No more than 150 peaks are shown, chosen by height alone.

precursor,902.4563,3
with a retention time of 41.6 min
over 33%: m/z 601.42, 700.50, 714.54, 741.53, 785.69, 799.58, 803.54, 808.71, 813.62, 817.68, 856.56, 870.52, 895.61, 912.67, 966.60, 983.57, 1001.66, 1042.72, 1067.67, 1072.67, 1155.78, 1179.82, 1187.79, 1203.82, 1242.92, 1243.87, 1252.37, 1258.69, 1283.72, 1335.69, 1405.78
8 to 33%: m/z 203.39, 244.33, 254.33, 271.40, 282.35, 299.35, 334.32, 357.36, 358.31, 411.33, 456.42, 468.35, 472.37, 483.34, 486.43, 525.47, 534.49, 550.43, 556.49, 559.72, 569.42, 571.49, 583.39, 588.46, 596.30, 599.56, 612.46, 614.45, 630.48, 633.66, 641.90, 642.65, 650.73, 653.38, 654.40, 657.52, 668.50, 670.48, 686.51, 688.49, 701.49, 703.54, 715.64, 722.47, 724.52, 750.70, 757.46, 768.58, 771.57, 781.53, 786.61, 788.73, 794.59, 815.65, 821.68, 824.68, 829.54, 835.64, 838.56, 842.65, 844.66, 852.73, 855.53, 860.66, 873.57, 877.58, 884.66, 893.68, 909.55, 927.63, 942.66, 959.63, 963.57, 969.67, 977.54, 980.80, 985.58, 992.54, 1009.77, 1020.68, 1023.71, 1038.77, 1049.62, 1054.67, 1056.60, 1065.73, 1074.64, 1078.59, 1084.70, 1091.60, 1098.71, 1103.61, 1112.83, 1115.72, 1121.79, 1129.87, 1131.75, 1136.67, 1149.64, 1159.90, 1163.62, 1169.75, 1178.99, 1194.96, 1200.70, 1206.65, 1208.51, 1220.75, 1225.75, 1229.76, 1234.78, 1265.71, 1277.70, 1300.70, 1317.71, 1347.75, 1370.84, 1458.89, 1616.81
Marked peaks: y2+ at 203.39 | a2+ at 271.40 | b2+ at 299.35 | b3-NH3+ at 411.33 | b4-NH3+ at 468.35 | b6-H2O+ at 653.38 | b6-NH3+ at 654.40 | y6-H2O+ at 670.48 | y6+ at 688.49 | y13++ at 703.54 | b13++ at 724.52 | y21+++ at 741.53 | b7-H2O+ at 781.53 | b7+ at 799.58 | y7+ at 803.54 | b15++ at 817.68 | b8+ at 912.67 | b9+ at 983.57 | y9+ at 1001.66 | b19++ at 1009.77 | y10-H2O+ at 1054.67 | y10+ at 1072.67 | b10+ at 1084.70 | y11-H2O+ at 1169.75 | y11+ or b22++ at 1187.79 | b23++ at 1252.37 | y12+ at 1258.69 | b12+ at 1300.70 | y13+ at 1405.78
Top candidate: (+57.02)-QIEGGEKLATSEFADAVVDKIDELA, probability 0.30 / QIE(+57.02)GGEKLATSEFADAVVDKIDELA, probability 0.15 / QIEGGE(+57.02)KLATSEFADAVVDKIDELA, probability 0.15
Precursor neutral mass: 2704.347 Da

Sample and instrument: Experimental condition: run type: fraction series; organism: Candidatus Nanohaloarchaeum antarcticus with Halorubrum lacusprofundi (enrichment co-culture); material: cells (whole cell protein extract); extract: SDS-PAGE gel slice, in-gel trypsin digest; fraction: gel slice 52-95 kDa. The proteins were cleaved with trypsin. These spectra were measured on Orbitrap Fusion Lumos. The fragment scans are low resolution (about ±0.5 m/z).